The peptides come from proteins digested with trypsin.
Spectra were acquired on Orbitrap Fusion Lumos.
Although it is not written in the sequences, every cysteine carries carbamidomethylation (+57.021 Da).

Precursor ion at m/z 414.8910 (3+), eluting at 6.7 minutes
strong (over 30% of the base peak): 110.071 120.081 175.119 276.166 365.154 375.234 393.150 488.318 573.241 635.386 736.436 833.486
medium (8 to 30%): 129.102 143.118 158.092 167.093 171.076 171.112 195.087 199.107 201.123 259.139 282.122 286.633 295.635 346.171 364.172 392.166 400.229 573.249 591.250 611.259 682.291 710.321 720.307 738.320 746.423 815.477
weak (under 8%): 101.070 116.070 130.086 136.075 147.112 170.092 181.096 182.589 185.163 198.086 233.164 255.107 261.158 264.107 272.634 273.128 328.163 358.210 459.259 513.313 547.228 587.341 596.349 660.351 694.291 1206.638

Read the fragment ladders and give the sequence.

From precursor m/z 414.8910 and charge 3+, the neutral mass comes to 1241.651 Da.

The y series is read from the C-terminus and starts from water plus a proton (19.018):
y1 175.119: +156.101 = R
y2 276.166: +101.047 = T
y3 375.234: +99.068 = V
y4 488.318: +113.084 = L/I
y5 635.386: +147.068 = F
y6 736.436: +101.050 = T
y7 833.486: +97.050 = P
Gap between the last y ion and the whole peptide (MH+): 409.17 = a gap, not read here

These singly charged ions give only part of the sequence: (409.17 Da)PTFLVTR. Mass does not tell L from I, so L stands for either.

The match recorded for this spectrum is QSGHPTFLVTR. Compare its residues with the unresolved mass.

The gap of 409.17 is QSGH, calculated 409.171.
Peptide mass: 1241.652 Da (calculated).

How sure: 0.99
Marked peaks:
101.070 → a1
110.071 → H immonium
120.081 → F immonium
158.092 → y1-NH3
167.093 → int(GH-CO)
171.112 → int(PT-CO)
175.119 → y1
181.096 → int(PT-H2O)
195.087 → int(GH)
198.086 → b2-H2O
199.107 → int(PT)
201.123 → int(VT)
233.164 → int(FL-CO)
255.107 → b3-H2O
259.139 → y2-NH3
261.158 → int(FL)
276.166 → y2
295.635 → b6-H2O++
358.210 → y3-NH3
375.234 → y3
392.166 → b4-H2O
393.150 → b4-NH3
459.259 → int(PTFL)
488.318 → y4
591.250 → b6-NH3
635.386 → y5
736.436 → y6
738.320 → b7-NH3
815.477 → y7-H2O
833.486 → y7